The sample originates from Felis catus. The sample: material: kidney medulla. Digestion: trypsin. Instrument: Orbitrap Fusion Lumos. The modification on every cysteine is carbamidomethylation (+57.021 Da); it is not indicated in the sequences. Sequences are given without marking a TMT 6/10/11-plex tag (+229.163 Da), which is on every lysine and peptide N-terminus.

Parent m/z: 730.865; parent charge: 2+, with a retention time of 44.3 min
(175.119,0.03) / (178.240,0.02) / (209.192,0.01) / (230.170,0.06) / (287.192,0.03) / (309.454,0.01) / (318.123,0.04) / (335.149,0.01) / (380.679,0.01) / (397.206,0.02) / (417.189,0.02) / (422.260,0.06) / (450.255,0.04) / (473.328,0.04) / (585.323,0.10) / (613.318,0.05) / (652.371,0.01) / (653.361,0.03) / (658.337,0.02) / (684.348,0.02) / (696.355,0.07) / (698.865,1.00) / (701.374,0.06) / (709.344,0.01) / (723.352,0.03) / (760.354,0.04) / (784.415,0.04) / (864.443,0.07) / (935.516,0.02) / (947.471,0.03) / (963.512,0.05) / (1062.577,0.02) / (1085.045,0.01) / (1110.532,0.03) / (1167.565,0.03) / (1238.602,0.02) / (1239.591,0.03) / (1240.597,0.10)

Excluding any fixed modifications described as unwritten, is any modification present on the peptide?
Reportable modification: yes; oxidation on M4.

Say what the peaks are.
y(1): 175.12
intact tag: 230.17
b(1): 287.19
y(2)-NH3: 318.12
y(2): 335.15
y(3)-NH3: 417.19
a(2): 422.26
b(2): 450.26
a(3): 585.32
b(3): 613.32
y(6)-NH3: 684.35
b(4)-CH4SO: 696.36
parent-CH4SO++: 698.87
y(6): 701.37
b(4): 760.35
y(7)-CH4SO: 784.42
b(6)-CH4SO: 864.44
y(8)-CH4SO: 947.47
b(7)-CH4SO: 963.51
b(8)-CH4SO: 1062.58
y(9)-CH4SO: 1110.53

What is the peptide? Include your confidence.
GYYM[Oxidation]PAVVCR (0.99)